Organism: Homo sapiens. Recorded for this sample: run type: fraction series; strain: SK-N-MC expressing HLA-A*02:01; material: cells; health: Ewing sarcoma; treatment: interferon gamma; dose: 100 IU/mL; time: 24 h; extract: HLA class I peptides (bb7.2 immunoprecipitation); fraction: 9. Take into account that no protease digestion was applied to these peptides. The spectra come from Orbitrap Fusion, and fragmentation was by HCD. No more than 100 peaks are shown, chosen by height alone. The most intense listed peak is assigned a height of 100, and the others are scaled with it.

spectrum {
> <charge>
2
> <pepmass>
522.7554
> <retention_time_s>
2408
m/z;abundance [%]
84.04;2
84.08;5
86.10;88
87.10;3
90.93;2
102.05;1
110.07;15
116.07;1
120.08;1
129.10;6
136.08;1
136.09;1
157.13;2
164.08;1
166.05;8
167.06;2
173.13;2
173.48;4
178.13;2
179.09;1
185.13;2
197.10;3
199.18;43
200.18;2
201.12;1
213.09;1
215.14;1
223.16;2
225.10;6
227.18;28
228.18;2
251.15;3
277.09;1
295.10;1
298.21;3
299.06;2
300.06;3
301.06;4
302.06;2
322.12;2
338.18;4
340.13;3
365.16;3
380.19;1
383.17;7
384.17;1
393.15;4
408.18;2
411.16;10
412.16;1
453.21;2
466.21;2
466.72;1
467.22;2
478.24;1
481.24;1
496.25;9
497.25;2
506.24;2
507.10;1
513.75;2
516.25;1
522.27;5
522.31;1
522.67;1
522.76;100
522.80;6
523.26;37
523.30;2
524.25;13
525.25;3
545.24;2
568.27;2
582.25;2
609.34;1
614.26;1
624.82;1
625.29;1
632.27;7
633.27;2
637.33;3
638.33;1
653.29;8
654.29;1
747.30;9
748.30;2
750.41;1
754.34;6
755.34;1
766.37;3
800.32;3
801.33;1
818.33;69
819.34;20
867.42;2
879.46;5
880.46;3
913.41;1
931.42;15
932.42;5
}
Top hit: ILADSHLEM(ox)
Assignment confidence: firm
PTMs: oxidation on M9
Chemical formula: C44H73N11O16S
Monoisotopic mass: 1043.4957 Da
Mass error: +0.5 ppm
Explained intensity: 82%
Cleavages seen: 8 of 8
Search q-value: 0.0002
Protein: BRD4-interacting chromatin-remodeling complex-associated protein-like (BICRAL, Q6AI39)
Ion assignments: precursor++ (522.76), L/I immonium (86.10), y7 (818.33), a2 (199.18), precursor++ isotope (523.26), b2 (227.18), y7 isotope (819.34), H immonium (110.07), y8 (931.42), internal ADSH (411.16), y6 (747.30), y1 (166.05), y5 (632.27), internal SH (225.10), y7-CH4SO (754.34), b8 (879.46), y8 isotope (932.42), internal SHL (338.18), b6 (637.33), internal DSH (340.13), internal HL (251.15), y7-H2O (800.32), L/I immonium isotope (87.10), b8 isotope (880.46), b3 (298.21), internal SH-CO (197.10), y4 (545.24), internal HL-CO (223.16), y8++ (466.21), y8-CH4SO (867.42), precursor-H2O++ (513.75), a2 isotope (200.18), b2 isotope (228.18), internal DSHL (453.21), y1 isotope (167.06), internal LA-CO (157.13), internal LA (185.13), E-H2O immonium (84.04), internal DSH-H2O (322.12), y6 isotope (748.30), y3 (408.18), y5 isotope (633.27), y5-CH4SO (568.27), internal SHLE (467.22), y2 (295.10), y8++ isotope (466.72), y2-H2O (277.09), a6 (609.34), y7-CH4SO isotope (755.34), internal HLE (380.19), internal ADSH isotope (412.16), b7 (750.41), y4-CH4SO (481.24), y7-H2O isotope (801.33), E immonium (102.05), b6 isotope (638.33), y5-H2O (614.26), y8-H2O (913.41)